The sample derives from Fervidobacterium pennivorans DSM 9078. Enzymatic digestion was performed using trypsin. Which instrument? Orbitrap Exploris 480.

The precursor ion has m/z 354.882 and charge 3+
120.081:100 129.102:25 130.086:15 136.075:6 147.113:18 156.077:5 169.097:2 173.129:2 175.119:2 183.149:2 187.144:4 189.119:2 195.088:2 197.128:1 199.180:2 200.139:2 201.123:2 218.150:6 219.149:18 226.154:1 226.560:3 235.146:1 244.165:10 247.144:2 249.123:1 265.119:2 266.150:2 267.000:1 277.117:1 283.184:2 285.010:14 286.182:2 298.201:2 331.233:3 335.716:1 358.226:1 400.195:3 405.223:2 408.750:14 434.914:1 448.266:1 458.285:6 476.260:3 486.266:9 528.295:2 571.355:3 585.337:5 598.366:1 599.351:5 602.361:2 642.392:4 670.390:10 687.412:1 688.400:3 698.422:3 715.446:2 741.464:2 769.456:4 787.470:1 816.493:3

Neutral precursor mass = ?
With 1.00728 as the proton mass, (m/z − 1.00728) × 3 = 1061.624 Da.

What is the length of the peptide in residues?
The peptide has 9 residues.

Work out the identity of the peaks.
y1 147.113
y2 218.150
y3 331.233
y5 602.361
y6 715.446
y6^2 358.226
y7 816.493
y7^2 408.750
y8^2 458.285
b2 247.144
y1-18 129.102
y1-17 130.086
y2-18 200.139
y2-17 201.123
y5-17 585.337
y6-17 698.422
a2 219.149
int. TIRD 486.266
imm F 120.081

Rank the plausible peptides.
FVTIRDIAK
P(correct): 99%
Could also be: n/a

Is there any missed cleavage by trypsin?
The chain stayed uncut after R5, which makes 1.

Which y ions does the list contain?
y1, y2, y3, y5, y6, y7 and y8.

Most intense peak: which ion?
Identity of m/z 120.081: imm F - the immonium ion of phenylalanine.